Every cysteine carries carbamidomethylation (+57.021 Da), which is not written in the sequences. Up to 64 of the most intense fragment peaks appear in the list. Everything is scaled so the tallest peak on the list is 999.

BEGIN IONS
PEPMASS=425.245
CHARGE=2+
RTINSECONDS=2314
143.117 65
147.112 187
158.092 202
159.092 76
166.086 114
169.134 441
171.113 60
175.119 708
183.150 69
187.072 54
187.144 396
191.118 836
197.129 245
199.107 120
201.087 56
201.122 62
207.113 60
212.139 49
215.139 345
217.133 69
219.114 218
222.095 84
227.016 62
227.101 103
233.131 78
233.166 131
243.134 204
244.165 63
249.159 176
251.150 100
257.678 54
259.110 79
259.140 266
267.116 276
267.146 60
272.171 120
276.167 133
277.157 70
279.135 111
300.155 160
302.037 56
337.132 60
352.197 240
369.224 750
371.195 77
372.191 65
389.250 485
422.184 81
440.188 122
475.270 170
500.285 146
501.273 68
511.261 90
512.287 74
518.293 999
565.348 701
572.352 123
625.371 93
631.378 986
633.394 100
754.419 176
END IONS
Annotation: y4 518.293, y5 631.378, a2 191.118, y1 175.119, y3 389.250, LT-CO internal 187.144, LT internal 215.139, y2-NH3 259.140, LT-H2O internal 197.129, b2 219.114, IE internal 243.134, y1-NH3 158.092, y4-H2O 500.285, y2 276.167, y4-NH3 501.273
Best match: AFIELTR (prob. 99%)
Mods: none
Intensity explained: 50%
Bond coverage: 5 of 6
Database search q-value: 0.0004
From protein: Protein VMS1 (MMYC01_210120, A0A175VQH2)
Position in protein: 168-174
Organism: Madurella mycetomatis

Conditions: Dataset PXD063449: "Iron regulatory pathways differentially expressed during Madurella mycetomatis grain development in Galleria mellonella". The sample analysed here came from Madurella mycetomatis. Sample details: strain: MM55; material: mycelia; treatment: iron limitation; time: 7 days; medium: iron-deplete yeast nitrogen base with glucose and glutamine, pH 6.5; extract: SDS lysate, FASP tryptic digest. Digestion was done with trypsin. How were the spectra acquired? On Q Exactive, using HCD.